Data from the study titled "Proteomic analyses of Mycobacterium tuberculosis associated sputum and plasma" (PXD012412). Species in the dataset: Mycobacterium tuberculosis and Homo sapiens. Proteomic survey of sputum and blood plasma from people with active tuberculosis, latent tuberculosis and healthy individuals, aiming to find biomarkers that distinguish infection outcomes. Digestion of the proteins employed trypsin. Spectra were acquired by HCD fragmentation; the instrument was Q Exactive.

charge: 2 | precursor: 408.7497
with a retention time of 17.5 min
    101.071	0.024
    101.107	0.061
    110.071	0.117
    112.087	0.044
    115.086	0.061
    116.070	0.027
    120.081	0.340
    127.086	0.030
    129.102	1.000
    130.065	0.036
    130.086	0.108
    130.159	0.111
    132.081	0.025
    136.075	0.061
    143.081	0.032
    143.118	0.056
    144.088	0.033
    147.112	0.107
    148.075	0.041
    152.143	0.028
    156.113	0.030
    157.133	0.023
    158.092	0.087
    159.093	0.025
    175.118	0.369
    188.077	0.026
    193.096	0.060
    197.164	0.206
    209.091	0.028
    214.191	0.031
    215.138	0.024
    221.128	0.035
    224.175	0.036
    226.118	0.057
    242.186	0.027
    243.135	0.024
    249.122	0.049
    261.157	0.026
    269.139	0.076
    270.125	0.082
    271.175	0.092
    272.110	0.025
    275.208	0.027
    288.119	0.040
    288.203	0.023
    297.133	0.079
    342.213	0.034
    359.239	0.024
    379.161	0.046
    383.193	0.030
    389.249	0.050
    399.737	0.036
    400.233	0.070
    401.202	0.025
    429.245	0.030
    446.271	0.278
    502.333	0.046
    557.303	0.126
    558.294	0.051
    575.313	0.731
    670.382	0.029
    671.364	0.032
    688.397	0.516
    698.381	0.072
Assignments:
175.118: y1
288.203: y2
359.239: y3
446.271: y4
575.313: y5
688.397: y6
242.186: b2
158.092: y1-NH3
271.175: y2-NH3
342.213: y3-NH3
429.245: y4-NH3
557.303: y5-H2O
670.382: y6-H2O
224.175: b2-H2O
101.107: a1
214.191: a2
400.233: parent-NH3 2+
215.138: int. IE-CO
243.135: int. IE
288.119: int. ESA
401.202: int. IESA
112.087: imm(R-NH3)
Rank 1: KIESALR (confident)
PTMs: none
Formula: C35H65N11O11
Monoisotopic mass: 815.4865 Da
Precursor error: -2.0 ppm
Share of listed intensity explained: 44%
From protein: Bactericidal permeability-increasing protein (BPI, P17213)
Neutral mass: 815.485 Da